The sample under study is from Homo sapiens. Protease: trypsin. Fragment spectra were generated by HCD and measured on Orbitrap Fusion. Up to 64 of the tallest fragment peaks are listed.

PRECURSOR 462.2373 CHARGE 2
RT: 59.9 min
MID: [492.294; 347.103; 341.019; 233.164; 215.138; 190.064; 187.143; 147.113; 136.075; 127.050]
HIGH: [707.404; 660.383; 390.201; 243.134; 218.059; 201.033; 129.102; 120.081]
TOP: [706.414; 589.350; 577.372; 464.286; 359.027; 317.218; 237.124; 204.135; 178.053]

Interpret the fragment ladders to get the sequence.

The precursor ion at m/z 462.2373 carries charge 2+, so its neutral mass is 922.460 Da.

Stepping through the y ions from the C-terminus, beginning from water plus a proton (19.018):
y1 147.113: +128.095 = K
y2 204.135: +57.022 = G
y3 317.218: +113.083 = L/I
y4 464.286: +147.068 = F
y5 577.372: +113.086 = L/I
y6 706.414: +129.042 = E
Last y ion to whole peptide (MH+): 217.05 = maybe C(+57.02) + G; order not shown

Reading from the N-terminal end, the b series starts at a proton (1.007):
b2 218.059: +217.052 = maybe C(+57.02) + G; order not shown
b3 347.103: +129.044 = E

Combined: <gap 217.052>ELFLGK. These steps give only the mass of each gap. I and L are not distinguished.

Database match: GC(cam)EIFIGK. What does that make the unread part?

The gap of 217.052 is GC(cam), calculated 217.052.
Whole peptide: calculated 922.458 Da, measured 922.460.

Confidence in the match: secure, 99%
Peak identities:
- imm F, 120.081
- y1-H2O, 129.102
- y1, 147.113
- a2, 190.064
- y2, 204.135
- internal EI-CO, 215.138
- b2, 218.059
- internal EI, 243.134
- y3, 317.218
- b3, 347.103
- internal EIF, 390.201
- y4, 464.286
- y5, 577.372
- y6, 706.414